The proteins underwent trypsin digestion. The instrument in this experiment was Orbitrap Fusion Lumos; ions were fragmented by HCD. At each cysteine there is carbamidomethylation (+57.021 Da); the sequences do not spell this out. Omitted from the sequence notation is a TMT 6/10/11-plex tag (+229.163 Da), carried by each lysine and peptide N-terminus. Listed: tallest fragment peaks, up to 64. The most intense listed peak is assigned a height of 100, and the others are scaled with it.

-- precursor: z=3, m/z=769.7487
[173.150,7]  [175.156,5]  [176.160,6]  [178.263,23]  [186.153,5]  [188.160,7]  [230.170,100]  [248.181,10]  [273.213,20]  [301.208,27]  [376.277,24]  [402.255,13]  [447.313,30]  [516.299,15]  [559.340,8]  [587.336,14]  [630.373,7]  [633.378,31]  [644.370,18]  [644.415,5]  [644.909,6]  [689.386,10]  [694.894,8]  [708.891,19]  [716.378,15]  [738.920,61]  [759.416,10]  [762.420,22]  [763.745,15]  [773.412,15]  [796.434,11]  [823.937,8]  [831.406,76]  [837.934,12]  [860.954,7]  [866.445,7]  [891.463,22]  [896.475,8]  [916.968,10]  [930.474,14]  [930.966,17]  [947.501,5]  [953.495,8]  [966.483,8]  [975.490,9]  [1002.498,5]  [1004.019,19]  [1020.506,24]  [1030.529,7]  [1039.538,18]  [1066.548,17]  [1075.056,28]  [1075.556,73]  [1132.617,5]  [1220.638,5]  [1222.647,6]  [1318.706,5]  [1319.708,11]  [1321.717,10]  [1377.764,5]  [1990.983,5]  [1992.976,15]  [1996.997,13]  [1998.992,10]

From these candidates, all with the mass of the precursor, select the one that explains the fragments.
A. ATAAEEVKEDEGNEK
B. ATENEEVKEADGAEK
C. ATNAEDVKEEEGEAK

The peptide is ATNAEDVKEEEGEAK (C).

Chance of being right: 0.99
Peak labels: {"230.170": "tag ion", "273.213": "a1", "301.208": "b1", "376.277": "y1", "402.255": "b2", "447.313": "y2", "516.299": "b3", "559.340": "a4", "587.336": "b4", "633.378": "y4", "644.370": "b8 2+", "689.386": "y8 2+", "708.891": "b9 2+", "716.378": "b5", "738.920": "y9 2+", "762.420": "y5", "763.745": "parent-H2O 3+", "773.412": "b10 2+", "796.434": "y10 2+", "831.406": "b6", "837.934": "b11 2+", "860.954": "y11 2+", "866.445": "b12 2+", "891.463": "y6", "896.475": "y12 2+", "930.474": "b7", "930.966": "b13 2+", "953.495": "y13 2+", "966.483": "b14 2+", "1002.498": "y7-H2O", "1004.019": "y14 2+", "1020.506": "y7", "1377.764": "y8"}